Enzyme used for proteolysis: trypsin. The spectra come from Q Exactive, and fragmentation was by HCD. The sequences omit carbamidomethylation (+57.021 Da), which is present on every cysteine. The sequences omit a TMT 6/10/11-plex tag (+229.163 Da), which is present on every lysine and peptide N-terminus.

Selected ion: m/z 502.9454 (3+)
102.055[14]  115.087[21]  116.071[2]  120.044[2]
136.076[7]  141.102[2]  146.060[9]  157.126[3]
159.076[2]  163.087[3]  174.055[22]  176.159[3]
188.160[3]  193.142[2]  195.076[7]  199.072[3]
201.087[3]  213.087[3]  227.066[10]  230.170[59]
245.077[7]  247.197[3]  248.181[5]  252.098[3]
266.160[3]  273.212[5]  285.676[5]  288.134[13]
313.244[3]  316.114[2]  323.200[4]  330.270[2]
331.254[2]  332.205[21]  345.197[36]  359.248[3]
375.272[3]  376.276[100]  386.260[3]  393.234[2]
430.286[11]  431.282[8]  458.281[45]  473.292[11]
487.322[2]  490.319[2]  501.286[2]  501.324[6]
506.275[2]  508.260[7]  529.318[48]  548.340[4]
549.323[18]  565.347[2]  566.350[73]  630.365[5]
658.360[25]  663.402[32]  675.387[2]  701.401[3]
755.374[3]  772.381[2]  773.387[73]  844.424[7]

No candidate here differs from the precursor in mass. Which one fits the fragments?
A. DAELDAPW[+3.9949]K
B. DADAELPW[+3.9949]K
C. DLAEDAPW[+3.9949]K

DLAEDAPW[+3.9949]K, choice C. Number of matched b and y ions: 8 for A, 6 for B and 10 for C.

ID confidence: very likely, 90%
Identified fragments: y1 (376.276), b5 (773.387), y2 (566.350), intact tag (230.170), b3 (529.318), b2 (458.281), b1 (345.197), y3 (663.402), b4 (658.360), y3++ (332.205), y2-NH3 (549.323), Imm-E (102.055), PW[+3.9949] internal (288.134), a2 (430.286), ED-H2O internal (227.066), ED internal (245.077), b6 (844.424), a3 (501.324), a4 (630.365), y2-H2O (548.340), b5-H2O (755.374), y1-NH3 (359.248), AE internal (201.087), AED internal (316.114)